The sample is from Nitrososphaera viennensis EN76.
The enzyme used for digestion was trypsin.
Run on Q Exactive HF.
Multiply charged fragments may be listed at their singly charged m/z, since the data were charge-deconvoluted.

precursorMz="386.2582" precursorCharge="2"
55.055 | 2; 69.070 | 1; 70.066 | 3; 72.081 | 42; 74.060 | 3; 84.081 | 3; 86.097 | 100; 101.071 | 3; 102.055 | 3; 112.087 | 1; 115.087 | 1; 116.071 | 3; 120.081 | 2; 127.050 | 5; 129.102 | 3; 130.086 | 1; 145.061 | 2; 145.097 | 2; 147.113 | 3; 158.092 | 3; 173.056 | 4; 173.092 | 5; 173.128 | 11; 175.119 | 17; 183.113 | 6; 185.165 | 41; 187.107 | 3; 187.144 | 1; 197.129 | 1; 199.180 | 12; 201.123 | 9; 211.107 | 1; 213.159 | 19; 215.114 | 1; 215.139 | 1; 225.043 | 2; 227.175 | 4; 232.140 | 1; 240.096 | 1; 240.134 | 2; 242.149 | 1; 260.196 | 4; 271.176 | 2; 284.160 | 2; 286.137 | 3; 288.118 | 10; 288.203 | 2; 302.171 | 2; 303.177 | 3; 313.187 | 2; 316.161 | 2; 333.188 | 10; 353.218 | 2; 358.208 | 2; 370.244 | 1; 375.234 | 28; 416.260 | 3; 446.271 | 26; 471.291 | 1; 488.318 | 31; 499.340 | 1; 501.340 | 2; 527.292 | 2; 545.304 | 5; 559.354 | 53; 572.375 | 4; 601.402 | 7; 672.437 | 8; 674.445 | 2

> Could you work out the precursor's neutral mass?
Applying (m/z − 1.00728) × 2 yields 770.502 Da.

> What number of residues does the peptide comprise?
7 residues in total.

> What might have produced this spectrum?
{"VLILTGR": "firm"}

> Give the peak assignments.
72.081: Imm-V, 74.060: Imm-T, 86.097: Imm-L/I, 112.087: Imm-R-NH3, 158.092: y1-NH3, 175.119: y1, 185.165: a2, 187.144: int LT-CO, 197.129: int LT-H2O, 199.180: int LI-CO, 213.159: b2, 215.114: y2-NH3, 215.139: int LT, 227.175: int LI, 232.140: y2, 271.176: y5-H2O++, 316.161: y3-NH3, 333.188: y3, 446.271: y4, 559.354: y5, 672.437: y6

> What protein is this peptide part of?
Helicase domain protein (NVIE_009160, A0A060HNJ9), residues 612 to 618.

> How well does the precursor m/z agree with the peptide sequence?
A theoretical m/z of 386.2580 puts the error at +0.5 ppm.

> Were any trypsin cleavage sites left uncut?
The peptide contains none.